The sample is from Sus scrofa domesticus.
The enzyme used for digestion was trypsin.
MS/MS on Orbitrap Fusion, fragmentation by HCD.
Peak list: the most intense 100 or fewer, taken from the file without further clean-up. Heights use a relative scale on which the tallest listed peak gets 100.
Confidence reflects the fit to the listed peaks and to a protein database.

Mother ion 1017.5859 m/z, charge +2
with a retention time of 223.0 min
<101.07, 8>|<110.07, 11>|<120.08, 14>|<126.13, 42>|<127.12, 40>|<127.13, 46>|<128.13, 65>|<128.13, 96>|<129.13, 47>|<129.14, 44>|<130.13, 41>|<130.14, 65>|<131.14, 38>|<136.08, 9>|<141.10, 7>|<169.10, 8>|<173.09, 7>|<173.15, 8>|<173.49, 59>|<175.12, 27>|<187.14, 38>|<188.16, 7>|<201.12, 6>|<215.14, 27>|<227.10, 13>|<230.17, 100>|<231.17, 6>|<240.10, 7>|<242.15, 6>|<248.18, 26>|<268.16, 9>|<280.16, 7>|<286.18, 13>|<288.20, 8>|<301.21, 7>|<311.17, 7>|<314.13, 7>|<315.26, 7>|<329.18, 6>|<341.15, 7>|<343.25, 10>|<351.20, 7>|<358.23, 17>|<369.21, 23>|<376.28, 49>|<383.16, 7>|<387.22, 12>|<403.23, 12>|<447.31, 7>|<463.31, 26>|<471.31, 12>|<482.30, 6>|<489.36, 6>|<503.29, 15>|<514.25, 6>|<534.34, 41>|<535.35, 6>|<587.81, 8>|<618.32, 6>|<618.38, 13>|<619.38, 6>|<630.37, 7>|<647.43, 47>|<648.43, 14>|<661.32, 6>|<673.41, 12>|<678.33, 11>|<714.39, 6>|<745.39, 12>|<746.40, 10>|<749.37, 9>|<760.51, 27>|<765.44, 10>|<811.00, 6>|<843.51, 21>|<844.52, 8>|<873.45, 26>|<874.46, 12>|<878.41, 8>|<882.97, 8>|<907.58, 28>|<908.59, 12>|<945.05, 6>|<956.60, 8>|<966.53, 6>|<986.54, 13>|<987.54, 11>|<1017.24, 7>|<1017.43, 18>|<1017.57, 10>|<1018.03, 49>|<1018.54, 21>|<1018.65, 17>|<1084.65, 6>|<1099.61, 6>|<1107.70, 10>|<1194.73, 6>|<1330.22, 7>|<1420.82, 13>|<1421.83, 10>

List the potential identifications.
1) TLATLNPESSLFIIASK[+229.1629] | firm

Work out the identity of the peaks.
y1 376.28
y2 463.31
y3 534.34
y4 647.43
y5 760.51
y6 907.58
y8 1107.70
y9 1194.73
y11 1420.82
b2 215.14
b3 286.18
b4 387.22
b3-H2O 268.16
b4-H2O 369.21
b5-H2O 482.30
a2 187.14
internal TLN-H2O 311.17
internal PES 314.13
internal TLN 329.18
internal NPE 341.15
internal PESSL 514.25
internal PESSLF 661.32
imm F 120.08
tag ion 230.17
tag reporter 126.13
tag reporter 127.12
tag reporter 127.13
tag reporter 128.13
tag reporter 128.13
tag reporter 129.13
tag reporter 129.14
tag reporter 130.13
tag reporter 130.14
tag reporter 131.14
tag ion M+1 231.17
y3 M+1 535.35
y4 M+1 648.43
y6 M+1 908.59
y11 M+1 1421.83

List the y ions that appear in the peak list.
y1, y2, y3, y4, y5, y6, y8, y9 and y11.

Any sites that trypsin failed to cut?
No.

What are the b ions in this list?
b2, b3 and b4.

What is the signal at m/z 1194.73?
The signal at m/z 1194.73 corresponds to y9, namely the last 9 residues (SSLFIIASK), charge 1+.